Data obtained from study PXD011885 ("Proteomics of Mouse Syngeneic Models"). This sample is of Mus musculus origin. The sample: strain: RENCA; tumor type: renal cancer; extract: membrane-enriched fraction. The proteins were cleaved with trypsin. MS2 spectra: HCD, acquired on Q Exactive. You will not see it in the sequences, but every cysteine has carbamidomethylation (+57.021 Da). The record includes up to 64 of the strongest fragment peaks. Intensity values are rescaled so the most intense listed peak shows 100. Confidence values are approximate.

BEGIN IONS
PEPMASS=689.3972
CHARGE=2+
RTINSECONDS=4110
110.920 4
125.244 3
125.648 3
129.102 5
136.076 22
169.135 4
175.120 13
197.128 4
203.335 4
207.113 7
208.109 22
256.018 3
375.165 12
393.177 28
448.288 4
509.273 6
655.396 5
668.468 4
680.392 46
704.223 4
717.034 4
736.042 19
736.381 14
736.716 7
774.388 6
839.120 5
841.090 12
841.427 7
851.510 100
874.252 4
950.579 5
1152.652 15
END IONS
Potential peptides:
- QPTTVPVAGAPALR (confidence 0.90)
Intensity explained: 51% | Bond coverage: 4 of 13 | Taxon: Mus musculus
Explained peaks:
169.135 → int. VP-CO
175.120 → y1
197.128 → int. VP
208.109 → b2-H2O
509.273 → b5-H2O
655.396 → y7
680.392 → prec-H2O++
851.510 → y9
950.579 → y10